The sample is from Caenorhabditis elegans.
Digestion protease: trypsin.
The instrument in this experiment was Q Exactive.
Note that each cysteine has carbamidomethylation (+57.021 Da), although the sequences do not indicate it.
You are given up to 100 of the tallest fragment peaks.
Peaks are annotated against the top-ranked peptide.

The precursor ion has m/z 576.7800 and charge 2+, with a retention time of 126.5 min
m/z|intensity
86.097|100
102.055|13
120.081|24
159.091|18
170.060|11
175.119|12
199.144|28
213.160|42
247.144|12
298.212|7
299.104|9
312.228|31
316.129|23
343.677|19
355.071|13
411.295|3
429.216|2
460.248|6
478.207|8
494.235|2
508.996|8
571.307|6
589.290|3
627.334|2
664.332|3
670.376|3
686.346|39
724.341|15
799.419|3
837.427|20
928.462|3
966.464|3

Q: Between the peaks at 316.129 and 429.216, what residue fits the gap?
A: With a residue mass of 113.084, leucine or isoleucine (L/I) matches the gap of 113.087.

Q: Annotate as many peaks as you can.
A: y1 175.119, y4 478.207, y6 724.341, y7 837.427, y8 966.464, b2 316.129, b3 429.216, internal FV 247.144, imm(L/I) 86.097, imm(E) 102.055, imm(F) 120.081, imm(W) 159.091

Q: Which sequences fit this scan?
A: WEIFVMGDR
Probability correct: 99%

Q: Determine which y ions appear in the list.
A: y1, y4, y6, y7 and y8.

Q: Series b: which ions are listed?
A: b2 and b3.